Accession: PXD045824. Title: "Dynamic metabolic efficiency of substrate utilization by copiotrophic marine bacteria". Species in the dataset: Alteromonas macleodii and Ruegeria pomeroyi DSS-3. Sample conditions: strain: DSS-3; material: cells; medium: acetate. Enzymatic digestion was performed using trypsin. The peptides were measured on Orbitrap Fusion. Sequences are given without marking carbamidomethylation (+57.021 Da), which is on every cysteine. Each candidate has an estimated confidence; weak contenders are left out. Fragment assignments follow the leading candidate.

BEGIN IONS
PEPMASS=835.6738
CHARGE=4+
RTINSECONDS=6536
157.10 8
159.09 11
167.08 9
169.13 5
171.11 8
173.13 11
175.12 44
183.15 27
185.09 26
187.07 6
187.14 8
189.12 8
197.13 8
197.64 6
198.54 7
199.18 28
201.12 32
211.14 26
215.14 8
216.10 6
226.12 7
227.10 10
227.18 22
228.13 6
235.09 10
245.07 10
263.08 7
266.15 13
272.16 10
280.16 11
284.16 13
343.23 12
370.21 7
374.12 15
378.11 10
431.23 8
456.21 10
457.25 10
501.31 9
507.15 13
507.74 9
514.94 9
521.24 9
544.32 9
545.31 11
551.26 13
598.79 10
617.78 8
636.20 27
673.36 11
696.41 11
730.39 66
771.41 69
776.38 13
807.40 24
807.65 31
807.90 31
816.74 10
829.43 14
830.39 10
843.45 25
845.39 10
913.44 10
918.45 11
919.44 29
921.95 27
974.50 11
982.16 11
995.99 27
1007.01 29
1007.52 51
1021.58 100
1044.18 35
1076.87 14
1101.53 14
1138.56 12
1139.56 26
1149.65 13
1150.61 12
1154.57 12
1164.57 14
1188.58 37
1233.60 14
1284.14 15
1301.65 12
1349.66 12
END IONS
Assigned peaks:
175.12  y1
696.41  y6
1021.58  y9
1149.65  y10
771.41  y14^2
921.95  y17^2
1007.01  y19^2
1164.57  y22^2
211.14  b2
544.32  b5
913.44  y17-NH3^2
280.16  b3-H2O
598.79  b11-H2O^2
919.44  b18-H2O^2
183.15  a2
228.13  int GLG
266.15  int PSV-H2O
272.16  int AIS
284.16  int PSV
431.23  int PSVF
1007.52  y19^2+i
Sequences that fit:
#1 IPSVFVMTHDSIGLGEDGPTHQPVEHLAISR 90%
Modified residues: none
Chemical formula: C147H231N41O46S
Monoisotopic mass: 3338.6718 Da
Share of listed intensity explained: 36%
Protein match: Transketolase (tkt, Q5LSA3)
Neutral mass: 3338.666 Da
Order taken from the database: I1-P2, S3-F5, V6-H9, D10-I12, G13-L14, G15-D17, G18-H21, P23-E25, H26-S30